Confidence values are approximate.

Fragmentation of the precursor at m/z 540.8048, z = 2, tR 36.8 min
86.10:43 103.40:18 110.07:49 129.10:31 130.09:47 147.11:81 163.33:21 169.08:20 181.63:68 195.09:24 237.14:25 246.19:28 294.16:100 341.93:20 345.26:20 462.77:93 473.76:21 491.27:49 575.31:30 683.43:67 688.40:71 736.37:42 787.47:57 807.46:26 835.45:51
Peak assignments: 147.11 -> y1, 246.19 -> y2, 345.26 -> y3, 575.31 -> y5, 688.40 -> y6, 787.47 -> y7, 462.77 -> y8++, 491.27 -> y9++, 294.16 -> b3, 736.37 -> b7, 835.45 -> b8, 130.09 -> y1-NH3, 129.10 -> a2, 195.09 -> int GH, 237.14 -> int HV, 86.10 -> L/I immonium, 110.07 -> H immonium
Likeliest peptide: VGHVIDDVVK, near certain
Mass error: -2.3 ppm; Bond coverage: 8 of 9; Neutral mass: 1079.595 Da; Residues the ladder does not order: none

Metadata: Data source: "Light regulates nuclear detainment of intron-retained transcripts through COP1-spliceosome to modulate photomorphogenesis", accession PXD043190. Sample: Arabidopsis thaliana. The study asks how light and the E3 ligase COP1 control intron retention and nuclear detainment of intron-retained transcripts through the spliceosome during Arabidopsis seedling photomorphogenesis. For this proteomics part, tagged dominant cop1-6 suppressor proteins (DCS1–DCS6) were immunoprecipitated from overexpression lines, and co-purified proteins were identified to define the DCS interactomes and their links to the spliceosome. Recorded for this sample: genotype: DCS2 overexpression (YFP tag); treatment: immunoprecipitation bait DCS2 (YFP tag). Protein cleavage by trypsin. Mass spectrometer Orbitrap Fusion, fragmentation HCD.